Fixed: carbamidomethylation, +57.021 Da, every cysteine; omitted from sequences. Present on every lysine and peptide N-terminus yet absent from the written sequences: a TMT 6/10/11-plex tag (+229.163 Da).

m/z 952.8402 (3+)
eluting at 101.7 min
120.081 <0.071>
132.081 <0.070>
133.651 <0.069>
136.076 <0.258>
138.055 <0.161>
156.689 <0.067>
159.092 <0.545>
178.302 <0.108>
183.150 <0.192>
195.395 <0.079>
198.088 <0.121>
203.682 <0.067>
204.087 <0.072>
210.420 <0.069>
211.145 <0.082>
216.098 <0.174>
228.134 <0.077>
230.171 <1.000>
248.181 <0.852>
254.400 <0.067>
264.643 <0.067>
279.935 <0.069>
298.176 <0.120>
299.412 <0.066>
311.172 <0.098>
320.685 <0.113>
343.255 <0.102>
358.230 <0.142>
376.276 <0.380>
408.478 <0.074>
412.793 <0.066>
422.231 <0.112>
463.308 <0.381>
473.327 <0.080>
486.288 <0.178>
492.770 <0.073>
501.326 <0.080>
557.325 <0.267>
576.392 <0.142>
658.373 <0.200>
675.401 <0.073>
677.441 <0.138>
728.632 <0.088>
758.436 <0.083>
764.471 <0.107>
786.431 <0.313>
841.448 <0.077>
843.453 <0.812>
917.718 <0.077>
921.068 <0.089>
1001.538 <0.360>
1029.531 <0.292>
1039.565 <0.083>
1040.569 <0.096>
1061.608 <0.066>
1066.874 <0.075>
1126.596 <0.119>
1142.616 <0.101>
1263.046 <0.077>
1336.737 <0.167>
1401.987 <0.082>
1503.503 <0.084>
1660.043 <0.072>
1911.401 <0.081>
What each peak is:
mz,ion
136.076,imm. Y
159.092,imm. W
183.150,internal PL-CO
198.088,internal NT-H2O
211.145,internal PL
216.098,internal NT
228.134,internal IN
230.171,intact tag
298.176,internal PLS
358.230,b1+
376.276,y1+
463.308,y2+
486.288,b2+
557.325,b3+
576.392,y3+
658.373,b4+
677.441,y4+
758.436,a5+
764.471,y5+
786.431,b5+
843.453,b6+
1001.538,a7+
1029.531,b7+
1039.565,y8+
1040.569,y8+ isotope
1126.596,y9+
1142.616,b8+
1336.737,y11+
Top hit: QQATQGWINTYPLSSGMSTISK (prob. 99%)
Theoretical neutral mass: 2855.4893 Da
Error: +3.3 ppm
Backbone bonds with an ion: 16 of 21
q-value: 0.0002
Observed mass: 2855.499 Da
Stretches of unproven order: N9-Y11, P12-L13, S15-M17

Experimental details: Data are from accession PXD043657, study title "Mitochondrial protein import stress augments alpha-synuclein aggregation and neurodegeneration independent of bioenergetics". Species sampled: Mus musculus. Sample details: material: spinal cord, Triton X-100 insoluble fraction; extract: 0.5% Triton X-100 insoluble fraction. Digestion enzyme: trypsin. Instrument for these spectra: Orbitrap Fusion Lumos.